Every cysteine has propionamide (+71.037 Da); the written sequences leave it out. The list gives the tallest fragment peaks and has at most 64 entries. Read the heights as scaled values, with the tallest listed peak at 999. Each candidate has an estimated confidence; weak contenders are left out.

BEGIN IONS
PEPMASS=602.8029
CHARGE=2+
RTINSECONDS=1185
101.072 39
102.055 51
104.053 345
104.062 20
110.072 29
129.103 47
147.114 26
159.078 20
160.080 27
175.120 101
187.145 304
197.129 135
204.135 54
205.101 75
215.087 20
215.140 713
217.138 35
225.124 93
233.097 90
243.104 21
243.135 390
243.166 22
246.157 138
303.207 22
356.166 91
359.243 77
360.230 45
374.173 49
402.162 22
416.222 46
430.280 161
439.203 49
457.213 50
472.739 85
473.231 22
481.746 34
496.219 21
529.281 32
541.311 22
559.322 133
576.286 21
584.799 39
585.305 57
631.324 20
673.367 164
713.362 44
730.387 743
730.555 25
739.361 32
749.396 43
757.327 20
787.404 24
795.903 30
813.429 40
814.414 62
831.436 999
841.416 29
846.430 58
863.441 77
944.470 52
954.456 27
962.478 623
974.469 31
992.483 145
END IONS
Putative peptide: ELMTGNEAIAR - 90%
Theoretical neutral mass: 1203.5918 Da
Mass error: -0.4 ppm
Precursor neutral mass: 1203.591 Da
Ions assigned: 102.055 [a1], 104.053 [imm(M)], 159.078 [int(TG)], 175.120 [y1], 205.101 [int(MT-CO)], 215.087 [int(MT-H2O)], 215.140 [a2], 225.124 [b2-H2O], 233.097 [int(MT)], 243.135 [b2], 246.157 [y2], 356.166 [b3-H2O], 359.243 [y3], 374.173 [b3], 402.162 [int(TGNE)], 416.222 [y8++], 430.280 [y4], 457.213 [b4-H2O], 472.739 [y9-H2O++], 473.231 [y9-NH3++], 481.746 [y9++], 529.281 [y10-H2O++], 541.311 [y5-H2O], 559.322 [y5], 673.367 [y6], 713.362 [y7-NH3], 730.387 [y7], 757.327 [b7-H2O], 813.429 [y8-H2O], 814.414 [y8-NH3], 831.436 [y8], 944.470 [y9-H2O], 962.478 [y9]

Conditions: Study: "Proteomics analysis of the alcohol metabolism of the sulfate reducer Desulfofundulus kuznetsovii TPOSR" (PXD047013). Sampled organism(s): Desulfofundulus sp. TPOSR. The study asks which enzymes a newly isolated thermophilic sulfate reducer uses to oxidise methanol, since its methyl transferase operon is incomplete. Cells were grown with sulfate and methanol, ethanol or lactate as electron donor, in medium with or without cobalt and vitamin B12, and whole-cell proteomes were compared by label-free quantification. Conditions of this sample: strain: TPOSR (DSM 110707); genome: GCF_011393055.1; material: cells; treatment: lactate (20 mM) as electron donor; time: mid-exponential phase. Protein digestion was performed with trypsin. Precursors were fragmented using HCD; instrument: Orbitrap Exploris 480.